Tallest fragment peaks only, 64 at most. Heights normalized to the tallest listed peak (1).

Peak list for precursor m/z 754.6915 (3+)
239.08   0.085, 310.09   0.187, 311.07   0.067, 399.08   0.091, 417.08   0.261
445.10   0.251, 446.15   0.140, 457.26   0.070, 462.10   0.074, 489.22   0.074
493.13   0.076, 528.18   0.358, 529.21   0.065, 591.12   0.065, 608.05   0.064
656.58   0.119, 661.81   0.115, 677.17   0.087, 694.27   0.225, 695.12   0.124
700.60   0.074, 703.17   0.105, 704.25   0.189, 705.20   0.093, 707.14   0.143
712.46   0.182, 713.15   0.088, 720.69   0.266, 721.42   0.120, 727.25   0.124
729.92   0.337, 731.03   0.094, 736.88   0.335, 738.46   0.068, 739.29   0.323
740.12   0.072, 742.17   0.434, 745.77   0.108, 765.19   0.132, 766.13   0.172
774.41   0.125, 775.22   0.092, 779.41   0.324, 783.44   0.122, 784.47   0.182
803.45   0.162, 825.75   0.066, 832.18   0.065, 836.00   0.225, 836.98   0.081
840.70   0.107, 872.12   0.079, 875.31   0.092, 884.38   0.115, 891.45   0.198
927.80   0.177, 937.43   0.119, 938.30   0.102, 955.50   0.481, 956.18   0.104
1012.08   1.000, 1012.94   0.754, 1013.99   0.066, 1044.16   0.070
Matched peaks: 239.08: b2, 445.10: y4-NH3, 462.10: y4, 489.22: b8(2+), 656.58: b11(2+), 700.60: y12(2+), 704.25: y6, 705.20: y6 iso1, 720.69: y18(3+) or b12-H2O(2+), 729.92: b12(2+), 765.19: b6, 779.41: b13(2+), 803.45: y7, 836.00: b14(2+), 955.50: y16(2+), 1012.08: y17(2+), 1044.16: b18(2+)
Potential peptides: {"THIEQRPDC[Carbamidomethyl]SSFVIESAER at M+1": "90%"}
Formula: C94H149N29O34S; Intensity explained: 36%; Bonds covered: 11 of 18; Precursor neutral mass: 2261.053 Da (M+1 peak)

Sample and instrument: Proteins were proteolysed with trypsin. Fragmentation used: CID. Fragments were measured at unit resolution, so match them within 0.5 m/z.